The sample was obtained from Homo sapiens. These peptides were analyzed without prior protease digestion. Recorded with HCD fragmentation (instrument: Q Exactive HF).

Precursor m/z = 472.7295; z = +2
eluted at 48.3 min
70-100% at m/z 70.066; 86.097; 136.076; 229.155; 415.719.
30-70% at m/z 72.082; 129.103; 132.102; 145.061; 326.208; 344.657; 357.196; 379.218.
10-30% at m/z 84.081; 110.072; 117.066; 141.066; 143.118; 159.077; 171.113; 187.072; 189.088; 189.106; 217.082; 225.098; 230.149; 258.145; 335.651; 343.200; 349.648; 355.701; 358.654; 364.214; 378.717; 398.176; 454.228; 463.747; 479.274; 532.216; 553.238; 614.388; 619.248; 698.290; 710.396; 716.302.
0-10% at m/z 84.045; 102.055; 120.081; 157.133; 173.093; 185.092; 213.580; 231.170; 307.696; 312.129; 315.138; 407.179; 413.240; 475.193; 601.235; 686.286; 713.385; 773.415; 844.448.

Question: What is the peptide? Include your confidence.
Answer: SGYSHSPPL
Match confidence: highly likely

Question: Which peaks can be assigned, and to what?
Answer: 70.066 -> Imm-P | 86.097 -> Imm-L/I | 110.072 -> Imm-H | 117.066 -> a2 | 132.102 -> y1 | 136.076 -> Imm-Y | 145.061 -> b2 | 185.092 -> internal SP | 225.098 -> internal SH | 229.155 -> y2 | 312.129 -> internal SHS | 326.208 -> y3 | 349.648 -> b7-H2O²⁺ | 358.654 -> b7²⁺ | 398.176 -> b8-H2O²⁺ | 407.179 -> b8²⁺ | 413.240 -> y4 | 475.193 -> internal YSHS | 532.216 -> b5 | 601.235 -> b6-H2O | 619.248 -> b6 | 698.290 -> b7-H2O | 716.302 -> b7

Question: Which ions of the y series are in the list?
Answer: y1, y2, y3 and y4.

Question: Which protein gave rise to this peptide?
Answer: Nuclear factor interleukin-3-regulated protein (NFIL3, Q16649), residues 253 to 261.

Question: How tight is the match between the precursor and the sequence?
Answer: The theoretical value, m/z 472.7272, yields a relative error of +4.8 ppm.

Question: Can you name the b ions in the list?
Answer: b2, b5, b6, b7 and b8.